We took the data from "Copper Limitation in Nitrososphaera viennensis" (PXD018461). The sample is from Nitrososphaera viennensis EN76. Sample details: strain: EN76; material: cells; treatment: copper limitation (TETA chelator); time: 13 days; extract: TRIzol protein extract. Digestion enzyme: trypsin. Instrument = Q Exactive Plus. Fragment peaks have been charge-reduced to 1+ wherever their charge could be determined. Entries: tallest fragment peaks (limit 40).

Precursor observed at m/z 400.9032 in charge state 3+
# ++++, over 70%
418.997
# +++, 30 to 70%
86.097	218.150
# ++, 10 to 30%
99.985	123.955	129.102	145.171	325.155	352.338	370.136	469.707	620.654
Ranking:
1. KAGVGGATILDAK, probability 0.60
Neutral mass: 1199.688 Da
Fragment ions:
86.097: imm L/I
129.102: y(1)-18
218.150: y(2)